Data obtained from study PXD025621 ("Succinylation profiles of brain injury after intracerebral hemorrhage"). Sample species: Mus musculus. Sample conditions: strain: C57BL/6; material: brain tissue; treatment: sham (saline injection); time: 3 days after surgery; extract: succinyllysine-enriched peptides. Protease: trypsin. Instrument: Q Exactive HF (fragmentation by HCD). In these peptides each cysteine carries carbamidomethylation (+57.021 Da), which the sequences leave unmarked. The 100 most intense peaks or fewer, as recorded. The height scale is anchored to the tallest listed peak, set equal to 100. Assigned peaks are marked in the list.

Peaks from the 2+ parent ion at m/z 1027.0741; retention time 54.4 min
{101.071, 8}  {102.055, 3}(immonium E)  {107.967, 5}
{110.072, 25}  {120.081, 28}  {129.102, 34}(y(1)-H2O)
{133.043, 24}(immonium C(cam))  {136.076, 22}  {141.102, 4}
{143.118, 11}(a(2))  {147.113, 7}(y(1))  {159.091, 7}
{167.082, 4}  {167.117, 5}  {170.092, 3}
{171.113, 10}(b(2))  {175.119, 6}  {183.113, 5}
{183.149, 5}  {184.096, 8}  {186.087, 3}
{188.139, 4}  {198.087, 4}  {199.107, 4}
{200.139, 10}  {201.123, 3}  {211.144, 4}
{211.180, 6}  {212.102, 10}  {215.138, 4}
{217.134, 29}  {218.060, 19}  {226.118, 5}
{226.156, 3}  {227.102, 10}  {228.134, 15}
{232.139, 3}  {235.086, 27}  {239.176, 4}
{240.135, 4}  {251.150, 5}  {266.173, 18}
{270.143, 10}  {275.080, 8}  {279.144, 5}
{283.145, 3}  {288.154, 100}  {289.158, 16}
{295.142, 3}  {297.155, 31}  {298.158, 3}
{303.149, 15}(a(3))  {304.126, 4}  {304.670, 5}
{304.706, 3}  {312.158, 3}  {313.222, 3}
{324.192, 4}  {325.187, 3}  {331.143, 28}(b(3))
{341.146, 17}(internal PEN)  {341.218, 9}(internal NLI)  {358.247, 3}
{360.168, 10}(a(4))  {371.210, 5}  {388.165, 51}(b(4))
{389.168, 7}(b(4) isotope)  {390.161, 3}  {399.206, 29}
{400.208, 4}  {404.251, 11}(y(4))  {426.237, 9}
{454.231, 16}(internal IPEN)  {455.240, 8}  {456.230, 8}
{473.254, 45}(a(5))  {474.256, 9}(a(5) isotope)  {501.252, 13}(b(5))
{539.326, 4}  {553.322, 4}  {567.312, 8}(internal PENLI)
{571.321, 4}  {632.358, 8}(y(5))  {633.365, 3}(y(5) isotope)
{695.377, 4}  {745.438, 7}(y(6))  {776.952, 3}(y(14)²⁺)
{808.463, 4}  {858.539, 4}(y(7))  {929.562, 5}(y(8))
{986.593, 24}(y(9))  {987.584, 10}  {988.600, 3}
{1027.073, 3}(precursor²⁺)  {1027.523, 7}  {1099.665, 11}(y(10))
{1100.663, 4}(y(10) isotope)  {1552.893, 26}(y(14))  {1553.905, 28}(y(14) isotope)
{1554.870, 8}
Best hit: GLCGIPENLIGALLK(+100.02)TGVK, fairly confident
Modified residues: succinylation on K15
Molecular formula: C91H157N23O28S
Theoretical neutral mass: 2052.1289 Da
Mass error: +2.3 ppm
Intensity explained: 41%
Bonds covered: 12 of 18
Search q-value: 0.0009
Precursor neutral mass: 2052.134 Da